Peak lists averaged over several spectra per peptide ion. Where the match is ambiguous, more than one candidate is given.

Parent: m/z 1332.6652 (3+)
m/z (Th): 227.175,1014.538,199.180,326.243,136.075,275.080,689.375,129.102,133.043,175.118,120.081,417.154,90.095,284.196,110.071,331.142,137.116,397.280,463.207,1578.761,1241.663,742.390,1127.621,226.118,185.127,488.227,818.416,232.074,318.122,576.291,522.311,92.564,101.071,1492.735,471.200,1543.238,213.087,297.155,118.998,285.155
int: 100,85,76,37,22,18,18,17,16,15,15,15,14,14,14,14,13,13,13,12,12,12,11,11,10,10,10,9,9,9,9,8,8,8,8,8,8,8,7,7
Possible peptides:
#1 IIVAC[Carbamidomethyl]GGAVATSTMAAEEIKELC[Carbamidomethyl]QNHNIPVELIQC[Carbamidomethyl]R (90%)
Elemental formula: C168H283N49O55S4
Bond coverage: 12 of 35
Explained peaks: 101.071 [immonium Q] | 110.071 [immonium H] | 133.043 [immonium C(cam)] | 175.118 [y_1] | 199.180 [a_2] | 227.175 [b_2] | 232.074 [int AC[Carbamidomethyl]] | 275.080 [int C[Carbamidomethyl]GG] | 284.196 [int IVA] | 285.155 [int GGAV] | 318.122 [y_2-NH3] | 326.243 [b_3] | 331.142 [int VAC[Carbamidomethyl]] | 397.280 [b_4] | 463.207 [y_3] | 576.291 [y_4] | 689.375 [y_5] | 742.390 [b_8] | 818.416 [y_6] | 1014.538 [y_8] | 1127.621 [y_9] | 1241.663 [y_10]

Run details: Species: Escherichia coli. Note that fragmentation was by HCD.